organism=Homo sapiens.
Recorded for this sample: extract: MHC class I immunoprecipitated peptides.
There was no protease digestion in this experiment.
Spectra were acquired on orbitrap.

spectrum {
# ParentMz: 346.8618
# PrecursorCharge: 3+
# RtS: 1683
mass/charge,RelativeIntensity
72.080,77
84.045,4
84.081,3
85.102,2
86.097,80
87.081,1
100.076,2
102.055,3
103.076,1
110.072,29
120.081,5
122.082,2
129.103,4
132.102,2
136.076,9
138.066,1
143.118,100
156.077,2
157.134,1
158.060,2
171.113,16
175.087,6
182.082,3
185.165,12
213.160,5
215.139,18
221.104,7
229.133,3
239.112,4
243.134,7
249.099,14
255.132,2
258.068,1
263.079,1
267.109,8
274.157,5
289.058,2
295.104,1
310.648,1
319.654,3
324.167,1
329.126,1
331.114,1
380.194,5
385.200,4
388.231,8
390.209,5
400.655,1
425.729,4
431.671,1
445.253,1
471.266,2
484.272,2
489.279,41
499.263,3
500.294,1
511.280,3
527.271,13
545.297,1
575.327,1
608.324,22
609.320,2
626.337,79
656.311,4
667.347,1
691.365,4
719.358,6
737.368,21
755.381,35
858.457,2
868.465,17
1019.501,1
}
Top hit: AVIEHTNRV (near certain)
Monoisotopic mass: 1037.5618 Da
Precursor error: +1.7 ppm
Share of listed intensity explained: 83%
Cleavages seen: 6 of 8
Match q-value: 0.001
Order not fixed by the main ion series: N7-V9
Peak identities:
immonium V	72.080
immonium E-H2O	84.045
immonium L/I	86.097
y(1)-H2O	100.076
immonium E	102.055
immonium H	110.072
a(2)	143.118
b(2)	171.113
int(VI-CO)	185.165
int(VI)	213.160
int(IE-CO)	215.139
int(HT-H2O)	221.104
int(HT)	239.112
int(IE)	243.134
int(EH-H2O)	249.099
int(EH)	267.109
int(IEH)	380.194
y(3)	388.231
y(7)-H2O^2	425.729
y(4)-H2O	471.266
y(8)^2	484.272
y(4)	489.279
y(5)-H2O	608.324
y(5)	626.337
y(6)-H2O	737.368
y(6)	755.381
y(7)	868.465